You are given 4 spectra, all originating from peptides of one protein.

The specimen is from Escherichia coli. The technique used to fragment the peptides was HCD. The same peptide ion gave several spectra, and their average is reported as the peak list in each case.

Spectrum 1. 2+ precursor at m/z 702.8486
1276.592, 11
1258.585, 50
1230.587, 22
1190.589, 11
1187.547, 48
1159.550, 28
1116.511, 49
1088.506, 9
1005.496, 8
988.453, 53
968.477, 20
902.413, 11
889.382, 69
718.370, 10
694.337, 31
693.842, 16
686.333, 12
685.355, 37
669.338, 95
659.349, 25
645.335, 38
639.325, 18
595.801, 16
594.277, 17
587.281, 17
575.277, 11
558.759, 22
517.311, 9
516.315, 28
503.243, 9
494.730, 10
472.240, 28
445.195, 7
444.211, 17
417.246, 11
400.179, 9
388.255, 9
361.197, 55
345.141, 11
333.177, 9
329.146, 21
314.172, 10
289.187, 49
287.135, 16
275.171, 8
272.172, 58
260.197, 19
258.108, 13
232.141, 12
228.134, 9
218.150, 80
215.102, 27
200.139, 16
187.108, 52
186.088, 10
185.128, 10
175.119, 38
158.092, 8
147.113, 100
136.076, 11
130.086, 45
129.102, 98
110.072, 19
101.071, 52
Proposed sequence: DVNAMRSDVQAAK
Est. probability: 99%
Peak annotations: 147.113 -> y1; 129.102 -> y1-H2O; 218.150 -> y2; 889.382 -> b8; 988.453 -> b9; 187.108 -> a2; 101.071 -> immonium Q; 1258.585 -> b12; 289.187 -> y3; 1116.511 -> b10; 1187.547 -> b11; 130.086 -> y1-NH3; 645.335 -> y12²⁺; 694.337 -> prec-NH3²⁺; 516.315 -> y5; 1159.550 -> a11; 215.102 -> b2; 1230.587 -> a12; 558.759 -> b10²⁺; 329.146 -> b3; 594.277 -> b11²⁺; 200.139 -> y2-H2O; 693.842 -> prec-H2O²⁺; 595.801 -> y11²⁺; 417.246 -> y4; 1190.589 -> y11; 494.730 -> b9²⁺; 186.088 -> int. NA; 718.370 -> y7; 1088.506 -> a10; 228.134 -> int. VQ; 400.179 -> b4; 517.311 -> y5 isotope; 158.092 -> int. NA-CO; 445.195 -> b8²⁺

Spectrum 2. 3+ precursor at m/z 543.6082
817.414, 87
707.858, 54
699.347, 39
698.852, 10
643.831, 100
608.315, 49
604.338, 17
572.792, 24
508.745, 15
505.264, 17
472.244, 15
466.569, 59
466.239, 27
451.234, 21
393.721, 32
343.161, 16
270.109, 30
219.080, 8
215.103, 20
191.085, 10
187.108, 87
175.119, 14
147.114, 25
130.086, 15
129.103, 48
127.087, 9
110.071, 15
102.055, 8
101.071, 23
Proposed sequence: DVQAAKDDAARANQR
Est. probability: 99%
Peak annotations: 643.831 -> y12²⁺; 187.108 -> a2; 707.858 -> y13²⁺; 608.315 -> y11²⁺; 699.347 -> y13-NH3²⁺; 393.721 -> y7²⁺; 572.792 -> y10²⁺; 101.071 -> immonium Q; 451.234 -> y8²⁺; 215.103 -> b2; 505.264 -> y14³⁺; 343.161 -> b3; 472.244 -> y13³⁺; 508.745 -> y9²⁺; 175.119 -> y1; 698.852 -> y13-H2O²⁺

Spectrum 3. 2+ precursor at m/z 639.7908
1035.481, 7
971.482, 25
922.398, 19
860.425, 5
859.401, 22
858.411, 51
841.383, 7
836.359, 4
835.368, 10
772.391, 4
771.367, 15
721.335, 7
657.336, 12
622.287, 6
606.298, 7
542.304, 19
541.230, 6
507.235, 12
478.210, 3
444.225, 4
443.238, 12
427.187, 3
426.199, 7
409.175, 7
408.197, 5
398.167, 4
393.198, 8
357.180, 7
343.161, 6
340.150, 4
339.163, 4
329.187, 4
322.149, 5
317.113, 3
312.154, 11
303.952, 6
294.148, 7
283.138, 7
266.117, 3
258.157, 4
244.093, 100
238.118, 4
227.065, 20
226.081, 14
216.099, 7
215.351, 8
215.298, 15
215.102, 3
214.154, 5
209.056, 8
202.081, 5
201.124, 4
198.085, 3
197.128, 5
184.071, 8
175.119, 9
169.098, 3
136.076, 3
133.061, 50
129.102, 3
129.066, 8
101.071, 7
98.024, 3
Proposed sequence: DQLSNDVNAM[Oxidation]R
Est. probability: 99%
Peak annotations: 244.093 -> b2; 858.411 -> y8-CH4SO; 971.482 -> y9-CH4SO; 859.401 -> y8-CH4SO isotope; 227.065 -> b2-NH3; 542.304 -> y5-CH4SO; 922.398 -> y8; 771.367 -> y7-CH4SO; 226.081 -> b2-H2O; 443.238 -> y4-CH4SO; 657.336 -> y6-CH4SO; 507.235 -> y4; 835.368 -> y7; 175.119 -> y1; 184.071 -> int. SN-H2O; 393.198 -> y3; 606.298 -> y5; 357.180 -> b3; 426.199 -> b4-H2O; 721.335 -> y6; 101.071 -> immonium Q; 216.099 -> a2; 1035.481 -> y9; 409.175 -> y7-H2O²⁺; 541.230 -> b5-NH3; 322.149 -> y2; 202.081 -> int. SN; 329.187 -> a3; 444.225 -> b4; 258.157 -> y2-CH4SO; 201.124 -> int. LS; 836.359 -> y7 isotope; 340.150 -> b3-NH3; 339.163 -> b3-H2O; 215.102 -> int. DV; 317.113 -> int. SND; 427.187 -> b4-NH3

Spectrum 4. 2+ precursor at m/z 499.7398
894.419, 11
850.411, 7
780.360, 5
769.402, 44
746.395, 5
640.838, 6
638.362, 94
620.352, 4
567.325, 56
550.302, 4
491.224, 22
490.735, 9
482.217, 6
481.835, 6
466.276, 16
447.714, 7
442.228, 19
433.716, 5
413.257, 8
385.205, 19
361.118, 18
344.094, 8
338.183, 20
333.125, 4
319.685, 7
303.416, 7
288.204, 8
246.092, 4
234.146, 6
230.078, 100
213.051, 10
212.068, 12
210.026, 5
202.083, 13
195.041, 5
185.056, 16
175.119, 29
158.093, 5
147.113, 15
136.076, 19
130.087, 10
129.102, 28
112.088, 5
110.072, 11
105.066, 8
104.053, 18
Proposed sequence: DNMATKYR
Est. probability: 99%
Peak annotations: 230.078 -> b2; 638.362 -> y5; 567.325 -> y4; 769.402 -> y6; 175.119 -> y1; 491.224 -> prec-NH3²⁺; 338.183 -> y2; 136.076 -> immonium Y; 442.228 -> y7²⁺; 385.205 -> y6²⁺; 361.118 -> b3; 104.053 -> immonium M; 466.276 -> y3; 202.083 -> a2; 212.068 -> b2-H2O; 213.051 -> b2-NH3; 490.735 -> prec-H2O²⁺; 344.094 -> b3-NH3; 319.685 -> y5²⁺; 433.716 -> y7-NH3²⁺; 158.093 -> y1-NH3; 112.088 -> immonium R-NH3; 620.352 -> y5-H2O; 333.125 -> a3; 246.092 -> int. NM; 550.302 -> y4-NH3

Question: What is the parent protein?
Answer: Major outer membrane lipoprotein Lpp (lpp, P69776).

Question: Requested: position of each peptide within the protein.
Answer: DQLSNDVNAMR (42-52), DVNAMRSDVQAAK (47-59), DVQAAKDDAARANQR (54-68), DNMATKYR (70-77).

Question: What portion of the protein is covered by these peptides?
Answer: Together they cover 35 out of 78 residues (45%).